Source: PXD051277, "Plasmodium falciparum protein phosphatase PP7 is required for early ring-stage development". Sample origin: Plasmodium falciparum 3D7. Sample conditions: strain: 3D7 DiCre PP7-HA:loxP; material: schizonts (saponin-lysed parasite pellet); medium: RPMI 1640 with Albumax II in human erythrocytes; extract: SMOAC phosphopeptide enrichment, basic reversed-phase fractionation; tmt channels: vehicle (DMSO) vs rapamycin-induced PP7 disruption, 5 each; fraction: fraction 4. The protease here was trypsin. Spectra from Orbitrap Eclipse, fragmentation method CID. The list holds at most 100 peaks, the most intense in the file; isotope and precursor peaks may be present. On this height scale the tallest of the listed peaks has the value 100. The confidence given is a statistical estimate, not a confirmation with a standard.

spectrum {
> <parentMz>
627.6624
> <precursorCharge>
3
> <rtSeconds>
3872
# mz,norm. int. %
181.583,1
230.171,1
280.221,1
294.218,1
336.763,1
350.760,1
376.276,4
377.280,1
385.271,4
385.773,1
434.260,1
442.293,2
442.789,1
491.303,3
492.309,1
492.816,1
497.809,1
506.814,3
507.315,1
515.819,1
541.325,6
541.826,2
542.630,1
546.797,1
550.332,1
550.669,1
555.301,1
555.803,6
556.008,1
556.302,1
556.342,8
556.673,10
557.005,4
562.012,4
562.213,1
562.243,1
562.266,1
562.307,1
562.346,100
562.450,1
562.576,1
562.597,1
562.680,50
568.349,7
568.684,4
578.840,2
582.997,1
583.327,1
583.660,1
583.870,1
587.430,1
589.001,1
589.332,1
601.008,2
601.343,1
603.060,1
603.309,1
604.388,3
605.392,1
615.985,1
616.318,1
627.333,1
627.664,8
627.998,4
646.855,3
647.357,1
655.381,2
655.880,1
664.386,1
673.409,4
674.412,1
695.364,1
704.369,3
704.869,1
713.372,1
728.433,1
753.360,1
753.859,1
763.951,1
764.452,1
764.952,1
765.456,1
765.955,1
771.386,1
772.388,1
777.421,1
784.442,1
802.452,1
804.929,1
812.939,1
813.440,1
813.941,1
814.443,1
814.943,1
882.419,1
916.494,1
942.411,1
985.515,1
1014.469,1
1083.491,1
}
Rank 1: [TMT6plex]-K[TMT6plex]LS[Phospho]NES[Phospho]IDK[TMT6plex]
Confidence: near certain
PTMs: a TMT 6/10/11-plex tag on the N-terminus, a TMT 6/10/11-plex tag on K1, phosphorylation on S3, phosphorylation on S6 and a TMT 6/10/11-plex tag on K9 | Precursor mass error: -0.7 ppm | Backbone bonds with an ion: 7 of 8 | Protein match: Uncharacterized protein (PF3D7_1026600, Q8IJD6) | Protein's organism: Plasmodium falciparum | Measured neutral mass: 1879.965 Da | Order not shown by the fragments: N4-E5
Fragment assignments: 627.66 = precursor^3 | 555.80 = b5^2 | 628.00 = precursor^3 M+1 | 385.27 = b3-H3PO4^2 | 376.28 = y1 | 673.41 = y4-H3PO4 | 506.81 = b5-H3PO4^2 | 704.37 = b8-H3PO4^2 | 604.39 = y3 | 646.86 = b7-H3PO4^2 | 491.30 = y2 | 442.29 = b4-H3PO4^2 | 350.76 = b2^2 | 771.39 = y4 | 753.36 = b8^2 | 704.87 = b8-H3PO4^2 M+1 | 230.17 = tag ion | 556.30 = b5^2 M+1 | 647.36 = b7-H3PO4^2 M+1 | 916.49 = y6-H3PO4 | 507.32 = b5-H3PO4^2 M+1 | 294.22 = b1^2 | 546.80 = b5-H2O^2 | 385.77 = b3-H3PO4^2 M+1 | 1014.47 = y6 | 753.86 = b8^2 M+1 | 882.42 = y5-H2O | 674.41 = y4-H3PO4 M+1 | 605.39 = y3 M+1 | 434.26 = b3^2 | 1083.49 = y7-H3PO4 | 802.45 = y5-H3PO4 | 772.39 = y4 M+1 | 492.31 = y2 M+1 | 587.43 = b1 | 377.28 = y1 M+1